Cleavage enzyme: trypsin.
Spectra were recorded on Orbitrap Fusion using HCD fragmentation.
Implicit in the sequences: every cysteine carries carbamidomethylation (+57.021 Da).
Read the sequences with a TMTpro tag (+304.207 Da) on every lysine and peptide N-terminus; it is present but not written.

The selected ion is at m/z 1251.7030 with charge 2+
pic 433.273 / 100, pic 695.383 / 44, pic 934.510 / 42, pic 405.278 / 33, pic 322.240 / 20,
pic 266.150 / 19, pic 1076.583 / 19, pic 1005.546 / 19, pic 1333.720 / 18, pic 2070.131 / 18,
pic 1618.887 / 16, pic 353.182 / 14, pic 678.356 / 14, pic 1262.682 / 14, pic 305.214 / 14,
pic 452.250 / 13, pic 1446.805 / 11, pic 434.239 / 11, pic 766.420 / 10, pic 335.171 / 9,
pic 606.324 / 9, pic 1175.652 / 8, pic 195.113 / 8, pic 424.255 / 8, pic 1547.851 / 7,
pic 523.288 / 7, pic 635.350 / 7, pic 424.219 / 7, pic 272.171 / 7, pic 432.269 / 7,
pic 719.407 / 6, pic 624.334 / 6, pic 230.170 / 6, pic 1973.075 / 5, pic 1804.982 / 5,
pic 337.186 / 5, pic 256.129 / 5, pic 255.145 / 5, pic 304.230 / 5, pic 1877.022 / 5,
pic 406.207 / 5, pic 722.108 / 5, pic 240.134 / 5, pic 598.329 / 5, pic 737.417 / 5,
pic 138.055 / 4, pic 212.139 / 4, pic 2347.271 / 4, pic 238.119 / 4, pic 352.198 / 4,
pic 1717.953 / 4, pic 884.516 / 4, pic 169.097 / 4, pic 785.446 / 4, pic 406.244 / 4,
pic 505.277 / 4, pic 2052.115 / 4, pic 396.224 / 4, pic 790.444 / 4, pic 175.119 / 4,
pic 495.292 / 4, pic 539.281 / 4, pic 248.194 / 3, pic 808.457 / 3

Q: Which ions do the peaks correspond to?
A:
m/z 175.119: y1 +R
m/z 272.171: y2 +P
m/z 598.329: y6
m/z 695.383: y7 +P
m/z 766.420: y8 +A
m/z 934.510: y10 +PA
m/z 1005.546: y11 +A
m/z 1076.583: y12 +A
m/z 1175.652: y13 +V
m/z 1262.682: y14 +S
m/z 1333.720: y15 +A
m/z 1446.805: y16 +L
m/z 1547.851: y17 +T
m/z 1618.887: y18 +A
m/z 1717.953: y19 +V
m/z 1804.982: y20 +S
m/z 1973.075: y22 +PA
m/z 2070.131: y23 +P
m/z 433.273: b1 +Q
m/z 785.446: b5
m/z 884.516: b6 +V
m/z 255.145: y2-NH3
m/z 678.356: y7-NH3
m/z 2052.115: y23-H2O
m/z 405.278: a1
m/z 169.097: int(PA)
m/z 195.113: int(PP)
m/z 238.119: int(PAS-H2O)
m/z 240.134: int(AAP)
m/z 256.129: int(PAS)
m/z 266.150: int(PPA)
m/z 337.186: int(PAAP)
m/z 353.182: int(PPAS)
m/z 424.219: int(PPASA)
m/z 434.239: int(PAAPP)
m/z 452.250: int(PPASV)
m/z 505.277: int(PAAPPA)
m/z 523.288: int(PPASVA)
m/z 305.214: tag ion

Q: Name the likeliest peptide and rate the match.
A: QPPASVATLASVAAPAAPPASAPR
Estimated confidence: 99%

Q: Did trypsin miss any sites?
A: Missed cleavages: none.

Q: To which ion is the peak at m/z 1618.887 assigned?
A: Peak m/z 1618.887 -> y18: the last 18 residues (ATLASVAAPAAPPASAPR), charge 1+.